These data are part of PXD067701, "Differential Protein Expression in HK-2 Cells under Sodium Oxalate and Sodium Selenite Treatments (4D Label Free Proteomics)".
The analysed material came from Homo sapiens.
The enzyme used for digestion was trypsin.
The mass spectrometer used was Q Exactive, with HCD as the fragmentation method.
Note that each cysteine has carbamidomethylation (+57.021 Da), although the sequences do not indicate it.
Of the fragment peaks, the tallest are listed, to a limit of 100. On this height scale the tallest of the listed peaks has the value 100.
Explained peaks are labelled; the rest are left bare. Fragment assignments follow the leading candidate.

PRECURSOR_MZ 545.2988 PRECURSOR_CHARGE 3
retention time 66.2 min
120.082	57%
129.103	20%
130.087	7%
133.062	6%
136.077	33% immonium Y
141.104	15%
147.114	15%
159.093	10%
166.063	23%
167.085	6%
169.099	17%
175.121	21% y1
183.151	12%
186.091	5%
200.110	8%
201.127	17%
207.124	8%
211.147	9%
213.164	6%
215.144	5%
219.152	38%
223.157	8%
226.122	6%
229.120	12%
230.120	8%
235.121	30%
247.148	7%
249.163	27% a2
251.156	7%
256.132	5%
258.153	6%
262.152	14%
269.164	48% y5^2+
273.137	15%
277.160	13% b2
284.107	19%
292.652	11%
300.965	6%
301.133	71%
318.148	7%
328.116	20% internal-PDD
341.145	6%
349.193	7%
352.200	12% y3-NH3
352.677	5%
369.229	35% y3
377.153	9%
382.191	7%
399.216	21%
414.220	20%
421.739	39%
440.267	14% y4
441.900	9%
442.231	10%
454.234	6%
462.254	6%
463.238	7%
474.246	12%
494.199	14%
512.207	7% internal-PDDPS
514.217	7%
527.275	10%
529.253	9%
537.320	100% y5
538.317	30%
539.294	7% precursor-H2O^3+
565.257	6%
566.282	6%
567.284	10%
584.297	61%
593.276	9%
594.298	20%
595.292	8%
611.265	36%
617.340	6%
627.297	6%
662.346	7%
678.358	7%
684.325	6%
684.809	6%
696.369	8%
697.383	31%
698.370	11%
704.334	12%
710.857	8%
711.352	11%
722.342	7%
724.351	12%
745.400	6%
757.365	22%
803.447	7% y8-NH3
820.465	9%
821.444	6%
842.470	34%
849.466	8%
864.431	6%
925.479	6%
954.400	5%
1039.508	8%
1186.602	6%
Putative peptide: IYPLPDDPSVPAPPR - 90%
Modified residues: none
Chemical formula: C76H116N18O22
Calculated mass: 1632.8512 Da
Error: +14.3 ppm
Protein's organism: Homo sapiens
Order not fixed by the main ion series: I1-Y2, P3-V10
Probable co-eluting peptide: YHIDLDPHFNDILGQHSR (4+, m/z 545.03): 262.152 [y2] | 301.133 [b2] | 399.216 [y3] | 414.220 [b3] | 527.275 [y4] | 584.297 [y5] | 697.383 [y6] | 757.365 [b6] | 1186.602 [y10]